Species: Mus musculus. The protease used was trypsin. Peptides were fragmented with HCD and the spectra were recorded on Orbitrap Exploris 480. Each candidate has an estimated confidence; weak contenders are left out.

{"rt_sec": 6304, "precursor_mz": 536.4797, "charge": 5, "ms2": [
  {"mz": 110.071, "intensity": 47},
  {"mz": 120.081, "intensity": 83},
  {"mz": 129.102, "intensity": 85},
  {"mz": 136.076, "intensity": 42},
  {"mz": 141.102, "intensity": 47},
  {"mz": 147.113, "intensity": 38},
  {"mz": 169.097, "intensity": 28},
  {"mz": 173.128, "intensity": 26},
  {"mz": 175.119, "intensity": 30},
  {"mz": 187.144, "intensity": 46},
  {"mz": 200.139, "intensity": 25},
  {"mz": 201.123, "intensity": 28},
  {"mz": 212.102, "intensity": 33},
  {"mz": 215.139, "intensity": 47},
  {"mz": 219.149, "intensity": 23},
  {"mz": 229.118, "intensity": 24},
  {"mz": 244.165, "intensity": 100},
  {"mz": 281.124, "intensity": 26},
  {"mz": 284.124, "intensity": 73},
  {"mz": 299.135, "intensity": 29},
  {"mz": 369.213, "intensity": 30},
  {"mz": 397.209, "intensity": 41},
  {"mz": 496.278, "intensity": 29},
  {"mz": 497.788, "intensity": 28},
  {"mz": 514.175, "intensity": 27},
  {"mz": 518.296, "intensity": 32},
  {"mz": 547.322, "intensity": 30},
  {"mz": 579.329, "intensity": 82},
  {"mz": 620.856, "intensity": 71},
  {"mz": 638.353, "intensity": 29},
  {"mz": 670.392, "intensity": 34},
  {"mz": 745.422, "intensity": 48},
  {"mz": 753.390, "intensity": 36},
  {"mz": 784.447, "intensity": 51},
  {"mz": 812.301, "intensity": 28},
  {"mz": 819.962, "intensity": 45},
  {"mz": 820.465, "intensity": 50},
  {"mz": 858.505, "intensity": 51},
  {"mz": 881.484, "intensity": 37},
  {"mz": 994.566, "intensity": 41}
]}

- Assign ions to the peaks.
  244.17 -> y2 | 129.10 -> y1-H2O | 120.08 -> imm. F | 579.33 -> y15^3 | 284.12 -> internal PAD | 620.86 -> y10^2 | 784.45 -> y13^2 | 820.47 -> y14^2 13C | 110.07 -> imm. H | 141.10 -> internal PA-CO | 819.96 -> y14^2 | 994.57 -> y8 | 397.21 -> internal IPAD | 147.11 -> y1 | 881.48 -> y7 | 753.39 -> y6 | 670.39 -> y11^2 | 212.10 -> internal PN | 369.21 -> internal SIPA | 547.32 -> y9^2 | 496.28 -> internal PADIV | 299.14 -> internal PNS | 812.30 -> b8-H2O | 169.10 -> internal PA | 497.79 -> y8^2 | 201.12 -> internal SI | 514.18 -> b5-H2O | 281.12 -> internal PNS-H2O | 173.13 -> internal SI-CO | 229.12 -> internal DI

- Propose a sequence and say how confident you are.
  EGDETPNSIPADIVFVIKDKEHPK [99%]

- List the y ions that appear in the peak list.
  y1, y2, y6, y7, y8, y9, y10, y11, y13, y14 and y15.